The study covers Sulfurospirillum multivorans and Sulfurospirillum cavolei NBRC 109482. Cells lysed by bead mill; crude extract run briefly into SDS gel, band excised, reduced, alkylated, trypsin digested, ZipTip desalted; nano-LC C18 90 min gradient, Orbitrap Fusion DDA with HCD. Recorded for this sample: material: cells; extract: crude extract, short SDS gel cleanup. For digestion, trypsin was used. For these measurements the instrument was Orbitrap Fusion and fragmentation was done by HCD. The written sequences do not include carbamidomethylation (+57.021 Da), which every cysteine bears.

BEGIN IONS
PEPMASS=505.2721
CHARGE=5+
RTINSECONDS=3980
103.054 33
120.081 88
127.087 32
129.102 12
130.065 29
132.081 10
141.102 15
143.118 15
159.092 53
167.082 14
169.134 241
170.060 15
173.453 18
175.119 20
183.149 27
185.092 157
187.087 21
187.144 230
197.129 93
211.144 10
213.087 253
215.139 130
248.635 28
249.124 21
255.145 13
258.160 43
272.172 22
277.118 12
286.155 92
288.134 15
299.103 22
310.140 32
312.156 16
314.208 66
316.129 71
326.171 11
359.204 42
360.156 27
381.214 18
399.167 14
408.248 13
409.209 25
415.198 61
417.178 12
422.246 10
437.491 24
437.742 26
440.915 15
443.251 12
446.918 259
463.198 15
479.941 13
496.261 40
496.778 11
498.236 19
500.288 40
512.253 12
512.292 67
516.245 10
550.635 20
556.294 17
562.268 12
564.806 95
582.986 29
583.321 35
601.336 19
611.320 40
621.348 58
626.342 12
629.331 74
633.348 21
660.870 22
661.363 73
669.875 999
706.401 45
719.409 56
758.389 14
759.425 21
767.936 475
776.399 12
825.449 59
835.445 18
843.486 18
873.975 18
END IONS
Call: TIVWEFPDPVPLHREPIHSPR - 99%
Precursor error: +0.4 ppm; Source protein: Formate dehydrogenase, catalytic subunit alpha FdhA (fdhA3, A0AA86AQU3); Protein positions: 753-773; Observed mass: 2521.324 Da; Residues whose order the peaks leave open: T1-I2, H13-R14, P16-I17
Fragment assignments: 120.081 [immonium F] | 159.092 [immonium W] | 167.082 [int. SP-18] | 175.119 [y1] | 183.149 [int. PL-28] | 185.092 [int. SP] | 187.144 [a2] | 197.129 [b2-18] | 211.144 [int. PL] | 213.087 [int. PD] | 215.139 [b2] | 248.635 [y4^2] | 249.124 [int. EF-28] | 255.145 [y2-17] | 258.160 [int. VW-28] | 272.172 [y2] | 277.118 [int. EF] | 286.155 [int. VW] | 288.134 [int. WE-28] | 310.140 [int. PDP] | 312.156 [int. DPV] | 314.208 [b3] | 316.129 [int. WE] | 359.204 [y3] | 360.156 [int. FPD] | 409.209 [int. PDPV] | 415.198 [int. VWE] | 446.918 [y11^3] | 463.198 [int. WEF] | 479.941 [y12^3] | 496.261 [y4] | 500.288 [b4] | 512.292 [y13^3] | 550.635 [y14^3] | 556.294 [y9-17^2] | 562.268 [int. VWEF] | 564.806 [y9^2] | 582.986 [y15^3] | 583.321 [y15^3 isotope] | 601.336 [a5] | 611.320 [b5-18] | 621.348 [y10^2] | 629.331 [b5] | 633.348 [int. PLHRE] | 660.870 [y11-18^2] | 661.363 [y11-17^2] | 669.875 [y11^2] | 706.401 [y6] | 719.409 [y12^2] | 758.389 [b6-18] | 759.425 [y13-17^2] | 767.936 [y13^2] | 776.399 [b6] | 825.449 [y14^2] | 835.445 [y7] | 873.975 [y15^2]